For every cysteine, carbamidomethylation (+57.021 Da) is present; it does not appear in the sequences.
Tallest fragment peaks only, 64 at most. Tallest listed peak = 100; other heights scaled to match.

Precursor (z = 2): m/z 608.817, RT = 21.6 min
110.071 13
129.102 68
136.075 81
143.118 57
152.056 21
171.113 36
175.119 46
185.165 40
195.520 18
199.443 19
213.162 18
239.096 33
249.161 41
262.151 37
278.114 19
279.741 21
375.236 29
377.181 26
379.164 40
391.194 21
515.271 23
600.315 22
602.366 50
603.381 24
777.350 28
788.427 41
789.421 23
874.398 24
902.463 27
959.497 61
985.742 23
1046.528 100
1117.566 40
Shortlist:
1. VASGNGEQVLSR	0.99
Molecular formula: C49H85N17O19 | Share of listed intensity explained: 52% | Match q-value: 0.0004 | Measured neutral mass: 1215.619 Da | Residues whose order the peaks leave open: G6-E7, Q8-V9
Peak annotations: a2 (143.118), b2 (171.113), y1 (175.119), VL-28 internal (185.165), VL internal (213.162), y2 (262.151), y3 (375.236), parent-17^2+ (600.315), y5 (602.366), y7 (788.427), y8 (902.463), y9 (959.497), y10 (1046.528), y11 (1117.566)

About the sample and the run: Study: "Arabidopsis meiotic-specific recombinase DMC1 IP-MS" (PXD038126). The sample comes from Arabidopsis thaliana. Sample details: treatment: anti-FLAG immunoprecipitation. The proteins were cleaved with trypsin. The measurements used Orbitrap Fusion Lumos as the mass spectrometer and HCD for fragmentation.